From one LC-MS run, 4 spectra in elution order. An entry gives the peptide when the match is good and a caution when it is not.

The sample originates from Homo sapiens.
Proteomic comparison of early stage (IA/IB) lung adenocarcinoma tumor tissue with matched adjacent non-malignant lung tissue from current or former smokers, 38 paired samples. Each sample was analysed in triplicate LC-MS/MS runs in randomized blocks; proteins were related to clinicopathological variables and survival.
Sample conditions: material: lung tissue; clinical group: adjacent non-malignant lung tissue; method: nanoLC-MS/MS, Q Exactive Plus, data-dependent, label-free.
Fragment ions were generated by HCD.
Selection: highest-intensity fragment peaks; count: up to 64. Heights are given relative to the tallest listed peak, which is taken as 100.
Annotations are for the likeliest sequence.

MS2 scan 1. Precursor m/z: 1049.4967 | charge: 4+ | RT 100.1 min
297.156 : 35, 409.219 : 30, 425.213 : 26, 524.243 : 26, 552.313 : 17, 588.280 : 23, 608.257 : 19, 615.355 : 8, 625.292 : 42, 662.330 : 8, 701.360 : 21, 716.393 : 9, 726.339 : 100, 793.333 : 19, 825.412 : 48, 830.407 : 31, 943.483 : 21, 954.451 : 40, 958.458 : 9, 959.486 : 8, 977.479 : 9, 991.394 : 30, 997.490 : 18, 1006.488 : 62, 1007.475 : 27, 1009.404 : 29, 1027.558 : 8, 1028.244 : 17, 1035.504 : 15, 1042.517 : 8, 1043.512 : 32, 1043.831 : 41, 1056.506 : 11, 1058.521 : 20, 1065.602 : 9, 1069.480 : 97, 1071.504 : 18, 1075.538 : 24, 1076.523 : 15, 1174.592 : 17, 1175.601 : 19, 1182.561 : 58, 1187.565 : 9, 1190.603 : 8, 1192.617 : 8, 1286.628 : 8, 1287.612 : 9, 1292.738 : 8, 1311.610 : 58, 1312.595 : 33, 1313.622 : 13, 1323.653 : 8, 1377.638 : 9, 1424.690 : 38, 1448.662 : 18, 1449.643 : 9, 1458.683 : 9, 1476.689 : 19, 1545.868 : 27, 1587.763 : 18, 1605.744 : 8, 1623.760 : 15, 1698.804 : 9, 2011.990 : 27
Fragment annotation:
ion	m/z
y3 +SFR	409.219
y4 +D	524.243
y5 +T	625.292
y6 +T	726.339
y7 +V	825.412
y8 +E	954.451
y9 +D	1069.480
y10 +I	1182.561
y11 +E	1311.610
y12 +L	1424.690
y13 +Y	1587.763
y17	2011.990
y17(2+)	1006.488
b5	608.257
b7 +GQ	793.333
b9 +SE	1009.404
b13	1377.638
b14 +V	1476.689
b15 +F	1623.760
y14-NH3	1698.804
y17-H2O(2+)	997.490
b9-H2O	991.394
b14-H2O	1458.683
b15-H2O	1605.744
int(PAQ)	297.156
int(PAQQ)	425.213
int(PAQQY)	588.280
int(PLTGVF)	615.355
int(PAQQYL)	701.360
Leading candidate: SIYDEGQSEPLTGVFTTEEVPAQQYLEIDEVTTDSFR with an M+1 precursor (0.90)
Formula: C184H277N43O69

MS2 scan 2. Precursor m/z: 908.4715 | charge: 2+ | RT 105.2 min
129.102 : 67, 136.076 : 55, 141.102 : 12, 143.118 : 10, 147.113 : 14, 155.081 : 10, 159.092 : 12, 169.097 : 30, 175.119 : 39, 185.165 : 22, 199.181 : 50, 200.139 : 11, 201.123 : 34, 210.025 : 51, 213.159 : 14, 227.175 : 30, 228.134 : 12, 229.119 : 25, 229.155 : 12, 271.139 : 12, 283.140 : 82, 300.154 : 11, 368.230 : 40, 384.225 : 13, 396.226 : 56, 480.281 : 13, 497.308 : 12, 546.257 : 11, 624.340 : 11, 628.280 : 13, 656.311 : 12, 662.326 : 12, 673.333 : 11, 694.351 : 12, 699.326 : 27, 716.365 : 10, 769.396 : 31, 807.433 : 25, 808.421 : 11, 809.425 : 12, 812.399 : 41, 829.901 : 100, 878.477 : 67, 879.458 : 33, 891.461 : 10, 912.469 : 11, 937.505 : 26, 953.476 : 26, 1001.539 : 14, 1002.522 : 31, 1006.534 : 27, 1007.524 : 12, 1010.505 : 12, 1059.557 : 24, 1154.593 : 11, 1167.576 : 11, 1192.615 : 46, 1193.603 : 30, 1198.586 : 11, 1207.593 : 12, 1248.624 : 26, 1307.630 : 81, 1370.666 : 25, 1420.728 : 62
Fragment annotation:
ion	m/z
y1 +R	175.119
y5	694.351
y6 +L	807.433
y7 +A	878.477
y8 +Q	1006.534
y9 +W	1192.615
y10 +D	1307.630
y11 +L	1420.728
b2 +PA	169.097
b3 +N	283.140
b4 +I	396.226
b6 +LD	624.340
a2	141.102
a4	368.230
imm Y	136.076
imm W	159.092
Leading candidate: PANILDWQALNYEIR (0.99)
Formula: C83H126N22O24 | Precursor error: -1.7 ppm

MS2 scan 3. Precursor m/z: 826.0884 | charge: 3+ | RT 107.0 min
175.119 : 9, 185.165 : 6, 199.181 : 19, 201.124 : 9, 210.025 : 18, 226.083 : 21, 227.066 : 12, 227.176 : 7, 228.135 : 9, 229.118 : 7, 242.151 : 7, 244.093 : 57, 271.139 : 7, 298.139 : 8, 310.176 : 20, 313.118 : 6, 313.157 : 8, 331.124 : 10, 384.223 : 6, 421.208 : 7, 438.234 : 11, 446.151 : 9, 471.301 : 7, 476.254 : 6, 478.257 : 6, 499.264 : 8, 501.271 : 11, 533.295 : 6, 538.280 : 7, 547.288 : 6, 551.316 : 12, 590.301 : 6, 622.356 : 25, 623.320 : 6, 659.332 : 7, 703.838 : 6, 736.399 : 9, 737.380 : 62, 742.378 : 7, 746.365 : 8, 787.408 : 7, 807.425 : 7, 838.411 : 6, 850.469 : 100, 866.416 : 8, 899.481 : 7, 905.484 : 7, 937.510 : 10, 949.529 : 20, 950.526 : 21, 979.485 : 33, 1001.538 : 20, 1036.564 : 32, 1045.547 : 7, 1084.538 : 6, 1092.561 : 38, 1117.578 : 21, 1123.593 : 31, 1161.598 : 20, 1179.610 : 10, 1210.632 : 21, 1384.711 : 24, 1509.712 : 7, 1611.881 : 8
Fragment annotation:
ion	m/z
y2 +YK	310.176
y3 +Q	438.234
y4 +L	551.316
y5 +A	622.356
y6 +D	737.380
y7 +I	850.469
y8 +V	949.529
y9 +S	1036.564
y10 +S	1123.593
y11 +S	1210.632
y13 +SS	1384.711
b2 +N[Deamidated]Q	244.093
b3 +S	331.124
b4 +D	446.151
b9	979.485
b10 +L	1092.561
b11 +S	1179.610
b11(2+)	590.301
y3-NH3	421.208
y18-H2O(2+)	950.526
b2-H2O	226.083
b2-NH3	227.066
b3-H2O	313.118
b10-NH3(2+)	538.280
b11-H2O	1161.598
b15-H2O	1509.712
int(LL-CO)	199.181
int(LS)	201.124
int(LL)	227.176
int(DI)	229.118
int(LQ)	242.151
Leading candidate: N[Deamidated]QSDIVAHLLSSSSSVIDALQYK (0.80) or NQ[Deamidated]SDIVAHLLSSSSSVIDALQYK (0.20)
The doubt is over which residue is modified.

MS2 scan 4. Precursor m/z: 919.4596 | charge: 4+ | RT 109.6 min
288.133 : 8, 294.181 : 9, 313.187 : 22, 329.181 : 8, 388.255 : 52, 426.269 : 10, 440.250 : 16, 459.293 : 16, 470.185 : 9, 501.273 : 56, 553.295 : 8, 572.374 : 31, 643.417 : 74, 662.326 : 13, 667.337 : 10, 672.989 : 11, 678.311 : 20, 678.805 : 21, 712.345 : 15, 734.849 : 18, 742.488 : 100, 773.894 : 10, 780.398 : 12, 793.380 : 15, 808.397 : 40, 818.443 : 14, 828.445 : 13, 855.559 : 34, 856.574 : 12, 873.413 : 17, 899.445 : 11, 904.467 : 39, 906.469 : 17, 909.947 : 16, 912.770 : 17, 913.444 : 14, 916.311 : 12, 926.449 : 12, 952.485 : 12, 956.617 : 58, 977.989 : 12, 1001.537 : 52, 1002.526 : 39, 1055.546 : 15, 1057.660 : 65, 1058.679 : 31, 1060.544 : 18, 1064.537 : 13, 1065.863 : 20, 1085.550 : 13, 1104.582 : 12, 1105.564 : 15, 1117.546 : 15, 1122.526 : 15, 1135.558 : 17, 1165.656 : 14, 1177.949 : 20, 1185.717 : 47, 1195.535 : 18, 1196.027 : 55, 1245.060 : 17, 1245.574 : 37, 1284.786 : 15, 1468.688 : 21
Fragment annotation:
ion	m/z
y4	388.255
y5 +A	459.293
y6 +L	572.374
y7 +A	643.417
y8 +V	742.488
y9 +L	855.559
y10 +T	956.617
y11 +T	1057.660
y12 +Q	1185.717
y13 +V	1284.786
b8	926.449
b12(2+)	678.311
b13 +L	1468.688
b13(2+)	734.849
b14(2+) +F	808.397
b21(2+)	1196.027
b22(2+) +V	1245.574
int(ALAG)	313.187
int(TQV)	329.181
Leading candidate: GMKPHDIFEANDLFEN[Deamidated]GNMTQVQTTLVALAGLAK (0.65) or GMKPHDIFEANDLFENGN[Deamidated]MTQVQTTLVALAGLAK (0.15)
The doubt is over which residue is modified.